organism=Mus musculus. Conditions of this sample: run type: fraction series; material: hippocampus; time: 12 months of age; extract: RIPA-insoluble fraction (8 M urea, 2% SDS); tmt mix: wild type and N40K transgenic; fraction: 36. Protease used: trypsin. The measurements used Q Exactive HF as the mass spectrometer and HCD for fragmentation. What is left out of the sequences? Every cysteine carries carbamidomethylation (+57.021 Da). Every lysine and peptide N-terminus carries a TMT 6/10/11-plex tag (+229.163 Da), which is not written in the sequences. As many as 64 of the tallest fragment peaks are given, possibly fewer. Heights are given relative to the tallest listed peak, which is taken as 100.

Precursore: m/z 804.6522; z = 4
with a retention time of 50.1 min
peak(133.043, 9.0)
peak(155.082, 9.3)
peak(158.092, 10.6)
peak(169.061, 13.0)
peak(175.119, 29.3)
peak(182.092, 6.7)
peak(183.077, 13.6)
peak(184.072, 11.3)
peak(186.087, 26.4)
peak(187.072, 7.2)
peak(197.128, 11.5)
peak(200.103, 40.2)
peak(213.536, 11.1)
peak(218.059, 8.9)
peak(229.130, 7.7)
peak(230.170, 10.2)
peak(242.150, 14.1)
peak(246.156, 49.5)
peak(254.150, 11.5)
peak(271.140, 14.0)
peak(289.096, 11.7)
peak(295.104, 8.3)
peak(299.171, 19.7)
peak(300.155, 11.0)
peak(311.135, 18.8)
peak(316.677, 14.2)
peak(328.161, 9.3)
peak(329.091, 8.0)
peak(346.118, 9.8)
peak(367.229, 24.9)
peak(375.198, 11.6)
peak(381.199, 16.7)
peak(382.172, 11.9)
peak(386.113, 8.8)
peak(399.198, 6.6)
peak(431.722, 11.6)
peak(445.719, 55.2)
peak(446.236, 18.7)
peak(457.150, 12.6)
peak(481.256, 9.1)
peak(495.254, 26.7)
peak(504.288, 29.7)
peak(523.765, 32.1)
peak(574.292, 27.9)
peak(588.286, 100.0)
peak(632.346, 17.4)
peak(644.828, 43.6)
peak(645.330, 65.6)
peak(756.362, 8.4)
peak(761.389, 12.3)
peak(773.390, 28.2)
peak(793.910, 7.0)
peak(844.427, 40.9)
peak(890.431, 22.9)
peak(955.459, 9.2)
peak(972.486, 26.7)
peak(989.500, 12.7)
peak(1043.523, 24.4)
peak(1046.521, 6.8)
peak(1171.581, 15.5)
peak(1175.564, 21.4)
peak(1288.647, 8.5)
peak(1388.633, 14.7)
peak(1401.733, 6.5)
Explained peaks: 175.119 y1, 246.156 y2, 375.198 y3, 446.236 y4, 574.292 y5, 645.330 y6, 773.390 y7, 844.427 y8, 972.486 y9, 1043.523 y10, 1171.581 y12, 1388.633 y14, 367.229 b1, 504.288 b2, 632.346 b3, 316.677 b3^2, 761.389 b4, 381.199 b4^2, 890.431 b5, 445.719 b5^2, 989.500 b6, 495.254 b6^2, 1046.521 b7, 523.765 b7^2, 1175.564 b8, 588.286 b8^2, 1288.647 b9, 644.828 b9^2, 1401.733 b10, 793.910 b12^2, 158.092 y1-17, 229.130 y2-17, 756.362 y7-17, 955.459 y9-17, 169.061 int GE-18, 186.087 int GQ, 187.072 int GE, 200.103 int AQ, 218.059 int GC, 242.150 int QI, 271.140 int AAQ, 289.096 int CGA, 299.171 int LGQ, 300.155 int GEL, 328.161 int QAQ, 346.118 int QGC, 399.198 int AQAQ, 133.043 imm(C(cam)), 230.170 whole tag
Match: HHQEEVGELLGQIQGCGAAQAQAQAEAR
Est. probability: 0.99
Modifications: only the fixed ones | Elemental formula: C130[13C]4H216N43[15N]O46S | Calculated monoisotopic mass: 3214.5741 Da | Matched intensity: 87% | Bonds covered: 23 of 27 | From protein: Neurofilament heavy polypeptide (Nefh, P19246)